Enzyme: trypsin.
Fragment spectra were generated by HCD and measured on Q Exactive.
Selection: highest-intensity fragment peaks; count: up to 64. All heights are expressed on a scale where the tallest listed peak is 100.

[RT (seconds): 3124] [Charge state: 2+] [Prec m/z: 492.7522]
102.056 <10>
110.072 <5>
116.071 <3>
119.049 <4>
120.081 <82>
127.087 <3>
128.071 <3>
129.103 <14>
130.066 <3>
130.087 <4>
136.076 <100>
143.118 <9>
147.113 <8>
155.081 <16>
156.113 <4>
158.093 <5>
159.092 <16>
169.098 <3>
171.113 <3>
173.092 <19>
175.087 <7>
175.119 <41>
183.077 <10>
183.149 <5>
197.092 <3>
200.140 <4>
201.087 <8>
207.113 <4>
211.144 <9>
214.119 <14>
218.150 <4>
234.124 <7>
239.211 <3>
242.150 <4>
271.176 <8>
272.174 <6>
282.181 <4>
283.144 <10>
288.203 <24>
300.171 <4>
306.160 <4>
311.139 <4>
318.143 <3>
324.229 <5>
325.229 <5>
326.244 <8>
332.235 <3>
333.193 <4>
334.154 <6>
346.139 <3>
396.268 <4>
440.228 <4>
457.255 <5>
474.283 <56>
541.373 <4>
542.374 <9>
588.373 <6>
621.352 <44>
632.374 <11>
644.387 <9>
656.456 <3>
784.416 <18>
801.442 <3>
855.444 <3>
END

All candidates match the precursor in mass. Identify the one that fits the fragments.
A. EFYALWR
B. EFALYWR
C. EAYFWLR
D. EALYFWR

Chosen: C (EAYFWLR). b and y ions with a match: 3 for A, 2 for B, 7 for C and 4 for D.

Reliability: 99%
Interpreted peaks:
imm Y: 136.076
imm F: 120.081
y3: 474.283
y4: 621.352
y1: 175.119
y2: 288.203
a2: 173.092
y5: 784.416
imm W: 159.092
b2-18: 183.077
int. YF-28: 283.144
a1: 102.056
b2: 201.087
y2-17: 271.176
int. FW: 334.154
int. WL-28: 272.174
y1-17: 158.093
y3-17: 457.255
int. WL: 300.171
int. FW-28: 306.160
int. YF: 311.139
y6: 855.444
b3-18: 346.139